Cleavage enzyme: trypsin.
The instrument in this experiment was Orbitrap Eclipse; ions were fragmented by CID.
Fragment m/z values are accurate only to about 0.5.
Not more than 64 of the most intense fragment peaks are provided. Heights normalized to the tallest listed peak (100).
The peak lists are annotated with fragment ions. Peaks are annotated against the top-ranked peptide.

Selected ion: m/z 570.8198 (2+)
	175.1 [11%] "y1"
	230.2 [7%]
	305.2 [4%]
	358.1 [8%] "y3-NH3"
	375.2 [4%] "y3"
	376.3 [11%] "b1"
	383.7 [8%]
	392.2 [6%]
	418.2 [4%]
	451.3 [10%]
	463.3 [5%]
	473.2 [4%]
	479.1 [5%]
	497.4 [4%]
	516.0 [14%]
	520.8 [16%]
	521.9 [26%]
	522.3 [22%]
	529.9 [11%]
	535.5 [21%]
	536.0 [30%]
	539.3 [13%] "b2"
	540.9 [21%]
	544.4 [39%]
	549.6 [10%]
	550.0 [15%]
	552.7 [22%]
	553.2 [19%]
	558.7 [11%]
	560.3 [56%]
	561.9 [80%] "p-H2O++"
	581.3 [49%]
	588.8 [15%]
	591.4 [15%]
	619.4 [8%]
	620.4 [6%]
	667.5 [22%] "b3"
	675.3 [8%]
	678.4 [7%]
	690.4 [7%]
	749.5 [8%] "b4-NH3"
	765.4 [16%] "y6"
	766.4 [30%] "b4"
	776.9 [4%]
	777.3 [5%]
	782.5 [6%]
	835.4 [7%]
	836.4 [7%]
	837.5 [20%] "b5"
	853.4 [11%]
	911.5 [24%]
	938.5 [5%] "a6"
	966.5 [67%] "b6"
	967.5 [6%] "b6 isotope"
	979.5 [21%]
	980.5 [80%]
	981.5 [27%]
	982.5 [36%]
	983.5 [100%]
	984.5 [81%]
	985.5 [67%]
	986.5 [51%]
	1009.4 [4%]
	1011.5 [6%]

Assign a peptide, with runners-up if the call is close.
- [TMTpro]-AYQVAER [0.98]

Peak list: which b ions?
b1, b2, b3, b4, b5 and b6.

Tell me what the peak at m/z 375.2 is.
m/z 375.2 is identified as y3, representing the last 3 residues (AER), charge 1+.

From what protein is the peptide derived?
GTP pyrophosphokinase (KY5_1297c, A0A291Q486), residues 132 to 138 (other genes whose proteins hold it: 1).